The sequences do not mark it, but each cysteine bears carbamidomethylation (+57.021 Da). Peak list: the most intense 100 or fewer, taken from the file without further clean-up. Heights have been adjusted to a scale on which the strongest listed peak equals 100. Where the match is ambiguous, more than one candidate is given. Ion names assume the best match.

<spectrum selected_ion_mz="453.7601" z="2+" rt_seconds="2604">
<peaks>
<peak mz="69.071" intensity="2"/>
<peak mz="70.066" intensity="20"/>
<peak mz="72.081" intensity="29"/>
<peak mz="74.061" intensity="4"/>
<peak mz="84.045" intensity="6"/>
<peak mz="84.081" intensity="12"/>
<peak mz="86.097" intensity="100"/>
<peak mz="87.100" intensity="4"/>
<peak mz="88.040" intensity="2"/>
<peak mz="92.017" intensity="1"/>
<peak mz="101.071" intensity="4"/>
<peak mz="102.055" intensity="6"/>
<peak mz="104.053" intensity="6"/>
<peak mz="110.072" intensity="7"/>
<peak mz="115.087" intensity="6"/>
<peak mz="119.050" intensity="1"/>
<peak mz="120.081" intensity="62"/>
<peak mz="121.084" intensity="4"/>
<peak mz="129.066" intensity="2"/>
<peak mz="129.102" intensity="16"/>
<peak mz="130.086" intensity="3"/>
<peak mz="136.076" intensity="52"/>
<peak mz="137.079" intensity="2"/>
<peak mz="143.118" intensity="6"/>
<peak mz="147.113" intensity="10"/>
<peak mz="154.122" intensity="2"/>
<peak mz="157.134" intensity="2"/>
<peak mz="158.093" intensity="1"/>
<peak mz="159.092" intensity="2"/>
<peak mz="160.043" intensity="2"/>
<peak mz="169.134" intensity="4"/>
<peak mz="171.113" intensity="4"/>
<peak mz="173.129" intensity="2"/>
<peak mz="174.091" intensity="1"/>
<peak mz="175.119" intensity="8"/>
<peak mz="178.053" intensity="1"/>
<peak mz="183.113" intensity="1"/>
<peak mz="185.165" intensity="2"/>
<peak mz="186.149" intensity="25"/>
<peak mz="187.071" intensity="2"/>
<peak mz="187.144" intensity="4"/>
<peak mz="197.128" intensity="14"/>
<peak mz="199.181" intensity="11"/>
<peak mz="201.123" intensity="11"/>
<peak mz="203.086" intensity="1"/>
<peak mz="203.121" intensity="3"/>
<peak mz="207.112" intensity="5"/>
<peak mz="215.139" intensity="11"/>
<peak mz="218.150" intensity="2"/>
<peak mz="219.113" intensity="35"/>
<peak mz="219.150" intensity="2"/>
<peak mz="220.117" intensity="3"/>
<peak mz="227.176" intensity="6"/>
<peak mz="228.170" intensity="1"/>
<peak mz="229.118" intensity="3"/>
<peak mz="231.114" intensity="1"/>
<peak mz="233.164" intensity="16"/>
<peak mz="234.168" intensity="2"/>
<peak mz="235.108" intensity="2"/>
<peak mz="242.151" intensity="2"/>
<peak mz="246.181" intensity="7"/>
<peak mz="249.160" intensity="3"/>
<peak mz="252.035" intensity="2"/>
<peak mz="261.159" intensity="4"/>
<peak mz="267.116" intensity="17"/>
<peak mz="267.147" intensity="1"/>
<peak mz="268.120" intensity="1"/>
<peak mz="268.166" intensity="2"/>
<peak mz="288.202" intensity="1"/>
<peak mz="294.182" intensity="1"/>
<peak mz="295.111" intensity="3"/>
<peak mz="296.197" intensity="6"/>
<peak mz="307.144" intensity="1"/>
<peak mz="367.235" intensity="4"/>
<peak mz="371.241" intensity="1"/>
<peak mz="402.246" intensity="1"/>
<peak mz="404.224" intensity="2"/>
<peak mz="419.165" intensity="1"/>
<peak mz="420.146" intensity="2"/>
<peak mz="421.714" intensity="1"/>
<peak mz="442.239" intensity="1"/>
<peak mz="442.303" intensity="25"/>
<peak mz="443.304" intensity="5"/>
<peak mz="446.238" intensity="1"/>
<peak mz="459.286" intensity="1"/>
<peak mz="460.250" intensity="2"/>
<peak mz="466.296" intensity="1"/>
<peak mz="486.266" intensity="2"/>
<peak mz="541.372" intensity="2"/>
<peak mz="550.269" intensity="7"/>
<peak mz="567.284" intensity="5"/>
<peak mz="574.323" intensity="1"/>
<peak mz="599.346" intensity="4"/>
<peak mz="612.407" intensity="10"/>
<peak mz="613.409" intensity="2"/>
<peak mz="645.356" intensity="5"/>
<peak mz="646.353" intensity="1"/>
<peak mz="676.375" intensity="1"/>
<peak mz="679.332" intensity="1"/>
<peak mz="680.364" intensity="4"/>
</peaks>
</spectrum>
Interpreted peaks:
| m/z | ion |
|---|---|
| 147.113 | y1 +K |
| 246.181 | y2 +V |
| 442.303 | y4 +PV |
| 541.372 | y5 +V |
| 612.407 | y6 +A |
| 295.111 | b2 +YM |
| 129.102 | y1-H2O |
| 130.086 | y1-NH3 |
| 228.170 | y2-H2O |
| 267.116 | a2 |
| 268.166 | internal AVP |
| 296.197 | internal VPV |
| 367.235 | internal AVPV |
| 70.066 | Imm-P |
| 72.081 | Imm-V |
| 84.081 | Imm-K-NH3 |
| 104.053 | Imm-M |
| 136.076 | Imm-Y |
| 137.079 | Imm-Y isotope |
| 268.120 | a2 isotope |
| 443.304 | y4 isotope |
| 613.409 | y6 isotope |
Hits:
  YMAVPVVK	95%
Mods: none
Formula: C43H71N9O10S
Calculated mass: 905.5045 Da
Error: +1.3 ppm
Matched intensity: 33%
Backbone bonds with an ion: 5 of 7
Order not shown by the fragments: Y1-M2, P5-V6

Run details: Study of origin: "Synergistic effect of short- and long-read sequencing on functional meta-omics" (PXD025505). The sample: organism: human gut metagenome; material: feces; clinical group: healthy; extract: protein fraction from sequential DNA/RNA/protein extraction, in-gel tryptic digest. Proteins were digested with trypsin. Tandem mass spectra were obtained on Q Exactive HF.